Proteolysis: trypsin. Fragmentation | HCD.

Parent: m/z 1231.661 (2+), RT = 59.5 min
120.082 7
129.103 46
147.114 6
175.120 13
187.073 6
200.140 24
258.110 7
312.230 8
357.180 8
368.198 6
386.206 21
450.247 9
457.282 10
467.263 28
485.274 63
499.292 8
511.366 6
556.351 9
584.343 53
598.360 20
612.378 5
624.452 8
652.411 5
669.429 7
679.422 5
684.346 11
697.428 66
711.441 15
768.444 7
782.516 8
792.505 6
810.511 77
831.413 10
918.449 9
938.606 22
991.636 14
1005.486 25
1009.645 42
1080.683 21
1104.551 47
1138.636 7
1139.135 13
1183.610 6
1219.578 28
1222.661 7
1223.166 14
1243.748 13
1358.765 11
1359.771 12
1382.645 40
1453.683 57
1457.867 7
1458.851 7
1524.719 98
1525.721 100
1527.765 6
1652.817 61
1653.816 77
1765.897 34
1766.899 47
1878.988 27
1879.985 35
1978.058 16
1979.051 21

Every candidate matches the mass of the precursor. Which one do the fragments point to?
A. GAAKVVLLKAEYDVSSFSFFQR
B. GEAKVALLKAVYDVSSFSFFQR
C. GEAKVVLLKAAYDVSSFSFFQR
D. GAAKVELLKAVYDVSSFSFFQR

Pick C, GEAKVVLLKAAYDVSSFSFFQR.

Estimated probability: 0.99
Matched peaks: y13 13C = 1525.721, y13 = 1524.719, y14 13C = 1653.816, b8 = 810.511, b7 = 697.428, b5 = 485.274, y14 = 1652.817, y12 = 1453.683, b6 = 584.343, y15 13C = 1766.899, y9 = 1104.551, b10 = 1009.645, y11 = 1382.645, y16 13C = 1879.985, y15 = 1765.897, b5-H2O = 467.263, y10 = 1219.578, y16 = 1878.988, y8 = 1005.486, AK internal = 200.140, b9 = 938.606, y17 13C = 1979.051, b11 = 1080.683, b4 = 386.206, y17 = 1978.058, b10-H2O = 991.636, p-H2O++ 13C = 1223.166, y1 = 175.120, b12 = 1243.748, y20++ 13C = 1139.135, b13 13C = 1359.771, b13 = 1358.765, y5 = 684.346, y6 = 831.413, a5 = 457.282, y7 = 918.449, a6 = 556.351, y3 = 450.247, VVL internal = 312.230, a8 = 782.516, b3 = 258.110, y20++ = 1138.636, a7 = 669.429, p-H2O++ = 1222.661, immonium F = 120.082, b2 = 187.073, b8-H2O = 792.505, b4-H2O = 368.198, b7-H2O = 679.422